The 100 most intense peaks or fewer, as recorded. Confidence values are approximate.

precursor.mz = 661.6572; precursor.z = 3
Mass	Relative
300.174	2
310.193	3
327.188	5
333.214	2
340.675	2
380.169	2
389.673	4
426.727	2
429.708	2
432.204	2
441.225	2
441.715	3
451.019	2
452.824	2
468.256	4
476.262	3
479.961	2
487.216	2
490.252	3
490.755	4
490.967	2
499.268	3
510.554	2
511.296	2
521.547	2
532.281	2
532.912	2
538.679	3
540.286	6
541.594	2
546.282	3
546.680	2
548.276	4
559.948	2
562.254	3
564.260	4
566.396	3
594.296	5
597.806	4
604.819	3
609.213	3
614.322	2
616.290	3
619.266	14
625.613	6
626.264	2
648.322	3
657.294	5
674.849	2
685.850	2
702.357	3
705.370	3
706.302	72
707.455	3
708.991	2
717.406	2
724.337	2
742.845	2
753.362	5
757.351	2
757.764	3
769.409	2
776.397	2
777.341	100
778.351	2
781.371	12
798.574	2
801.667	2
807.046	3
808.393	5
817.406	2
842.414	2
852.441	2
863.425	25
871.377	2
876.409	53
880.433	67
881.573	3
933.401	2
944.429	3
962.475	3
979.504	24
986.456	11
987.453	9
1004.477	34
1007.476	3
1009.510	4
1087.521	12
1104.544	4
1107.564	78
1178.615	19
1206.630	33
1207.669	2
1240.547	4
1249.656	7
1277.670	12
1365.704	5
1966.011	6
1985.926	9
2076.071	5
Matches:
#1 WLHTDQVVQVASGDDAGGK (confidence 0.99)
Mods: none | Calculated mass: 1981.9494 Da | Matched intensity: 66% | Observed mass: 1981.950 Da
Identified fragments: b2 (300.17) | y9-H2O^2 (380.17) | y10-H2O^2 (429.71) | b7-NH3^2 (432.20) | b8^2 (490.25) | y6 (562.25) | y7 (619.27) | b13-H2O^2 (702.36) | y8 (706.30) | y9 (777.34) | y9 M+1 (778.35) | b6 (781.37) | y17^2 (842.41) | a7 (852.44) | y10 (876.41) | b7 (880.43) | b8-NH3 (962.48) | b8 (979.50) | y11-H2O (986.46) | y11-H2O M+1 (987.45) | y11 (1004.48) | b9 (1107.56) | b10 (1206.63) | b11 (1277.67)

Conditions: The biological material was derived from Phytophthora nicotianae. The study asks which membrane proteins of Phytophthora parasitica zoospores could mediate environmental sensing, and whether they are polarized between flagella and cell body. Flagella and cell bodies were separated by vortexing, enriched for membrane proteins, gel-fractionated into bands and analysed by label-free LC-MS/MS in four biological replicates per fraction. Experimental condition: material: zoospore flagella membrane fraction; time: zoospore stage; medium: V8 liquid medium, then 2% water agar for 7 days, zoospores released in water; extract: membrane-enriched (Mem-PER), SDS-PAGE gel band in-gel tryptic digest. Digestion of the proteins employed trypsin. Instrument: timsTOF Pro.